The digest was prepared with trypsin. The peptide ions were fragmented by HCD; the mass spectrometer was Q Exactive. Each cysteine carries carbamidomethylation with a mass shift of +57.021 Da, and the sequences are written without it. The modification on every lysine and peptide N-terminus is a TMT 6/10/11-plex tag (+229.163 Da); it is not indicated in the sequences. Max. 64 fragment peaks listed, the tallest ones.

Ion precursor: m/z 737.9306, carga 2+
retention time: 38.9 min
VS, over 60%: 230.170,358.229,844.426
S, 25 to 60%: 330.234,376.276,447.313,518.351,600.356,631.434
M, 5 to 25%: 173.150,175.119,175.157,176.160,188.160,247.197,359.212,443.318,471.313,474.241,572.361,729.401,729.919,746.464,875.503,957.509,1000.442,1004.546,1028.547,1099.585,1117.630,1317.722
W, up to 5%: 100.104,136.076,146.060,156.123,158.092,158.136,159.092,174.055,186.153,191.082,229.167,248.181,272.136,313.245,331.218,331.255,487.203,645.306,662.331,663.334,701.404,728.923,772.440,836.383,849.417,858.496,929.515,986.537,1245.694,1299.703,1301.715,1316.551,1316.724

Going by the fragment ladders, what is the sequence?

From precursor m/z 737.9306 and charge 2+, the neutral mass comes to 1473.847 Da.

y ions read from the C-terminal end; the starting point is water plus a proton (19.018):
y1 376.276: +357.258 = K(+229.16)
y2 447.313: +71.037 = A
y3 518.351: +71.038 = A
y4 631.434: +113.083 = L/I
y5 746.464: +115.030 = D
y6 875.503: +129.039 = E
y7 1004.546: +129.043 = E
y8 1117.630: +113.084 = L/I
From the final y ion to the full peptide (MH+): 357.22 = Q with the terminal +229.16

b ladder from the N-terminus, baseline proton = 1.007:
b1 358.229: +357.222 = Q with the terminal +229.16
b2 471.313: +113.084 = L/I
b3 600.356: +129.043 = E
b4 729.401: +129.045 = E
b5 844.426: +115.025 = D
b6 957.509: +113.083 = L/I
b7 1028.547: +71.038 = A
b8 1099.585: +71.038 = A
Gap between the last b ion and the whole peptide (MH+, less water): 357.26 = K(+229.16)

The matched peptide reads QLEEDIAAK and has a calculated mass of 1473.844 Da. The mass differences alone cannot distinguish L from I.

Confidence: 0.99
Peaks accounted for: 376.276 -> y1; 447.313 -> y2; 518.351 -> y3; 631.434 -> y4; 746.464 -> y5; 875.503 -> y6; 1004.546 -> y7; 1117.630 -> y8; 358.229 -> b1; 471.313 -> b2; 600.356 -> b3; 729.401 -> b4; 844.426 -> b5; 957.509 -> b6; 1028.547 -> b7; 1099.585 -> b8; 986.537 -> y7-H2O; 330.234 -> a1; 443.318 -> a2; 572.361 -> a3; 701.404 -> a4; 929.515 -> a6; 728.923 -> p-H2O++; 487.203 -> LEED internal; 230.170 -> intact tag